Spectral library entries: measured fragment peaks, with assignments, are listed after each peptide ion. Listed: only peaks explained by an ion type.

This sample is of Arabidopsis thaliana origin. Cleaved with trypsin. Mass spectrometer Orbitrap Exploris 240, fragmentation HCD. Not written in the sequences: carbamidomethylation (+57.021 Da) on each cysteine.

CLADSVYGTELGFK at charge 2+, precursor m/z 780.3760
<peaks>
120.081 9 "F immonium"
129.103 8 "y1-H2O"
130.087 4 "y1-NH3"
133.044 11 "a1"
136.076 7 "Y immonium"
147.113 10 "y1"
246.128 100 "a2"
274.124 32 "b2"
294.183 3 "y2"
345.160 17 "b3"
351.204 9 "y3"
460.185 6 "b4"
464.288 10 "y4"
529.207 4 "b5-H2O"
593.332 5 "y5"
694.376 3 "y6"
751.402 18 "y7"
914.466 33 "y8"
1013.533 9 "y9"
1100.562 15 "y10"
1215.597 16 "y11"
1268.617 3 "y12-H2O"
1286.627 29 "y12"
</peaks>
Confidence in the match: 0.99